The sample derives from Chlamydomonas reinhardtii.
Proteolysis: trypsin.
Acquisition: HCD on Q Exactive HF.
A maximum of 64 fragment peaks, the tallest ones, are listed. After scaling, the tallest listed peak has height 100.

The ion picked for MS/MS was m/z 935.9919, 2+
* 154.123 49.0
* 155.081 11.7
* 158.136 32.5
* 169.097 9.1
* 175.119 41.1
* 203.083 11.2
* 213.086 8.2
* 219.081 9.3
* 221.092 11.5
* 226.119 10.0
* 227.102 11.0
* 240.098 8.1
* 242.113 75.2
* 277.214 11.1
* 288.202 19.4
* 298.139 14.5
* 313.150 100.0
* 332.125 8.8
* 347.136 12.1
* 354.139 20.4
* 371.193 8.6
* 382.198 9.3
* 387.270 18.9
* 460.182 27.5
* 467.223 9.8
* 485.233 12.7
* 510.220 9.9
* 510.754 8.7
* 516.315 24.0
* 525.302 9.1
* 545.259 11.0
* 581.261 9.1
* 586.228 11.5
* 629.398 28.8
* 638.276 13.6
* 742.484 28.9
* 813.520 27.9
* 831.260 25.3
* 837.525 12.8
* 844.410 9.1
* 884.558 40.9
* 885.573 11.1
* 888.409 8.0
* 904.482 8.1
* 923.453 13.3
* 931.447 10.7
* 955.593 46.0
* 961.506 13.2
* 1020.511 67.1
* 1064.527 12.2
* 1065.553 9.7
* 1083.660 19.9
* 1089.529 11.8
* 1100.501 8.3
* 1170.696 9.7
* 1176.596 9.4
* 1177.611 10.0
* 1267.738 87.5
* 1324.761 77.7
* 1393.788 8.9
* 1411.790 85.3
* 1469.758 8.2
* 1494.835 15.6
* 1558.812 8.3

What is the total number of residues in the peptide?
Number of residues: 18.

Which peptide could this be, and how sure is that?
(+42.01)-AQAM(+15.99)SGPSQAAALLEVLR, 0.99

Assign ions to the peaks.
m/z 313.150: b3
m/z 1267.738: y12
m/z 1411.790: y14
m/z 1324.761: y13
m/z 242.113: b2
m/z 955.593: y9
m/z 175.119: y1
m/z 884.558: y8
m/z 742.484: y6
m/z 629.398: y5
m/z 813.520: y7
m/z 460.182: b4
m/z 516.315: y4
m/z 1083.660: y10
m/z 288.202: y2
m/z 387.270: y3
m/z 1494.835: y15-CH4SO
m/z 347.136: int(QAM(+15.99))
m/z 155.081: int(GP)
m/z 586.228: b6-H2O
m/z 1170.696: y11
m/z 219.081: int(AM(+15.99))
m/z 1393.788: y14-H2O
m/z 1558.812: y15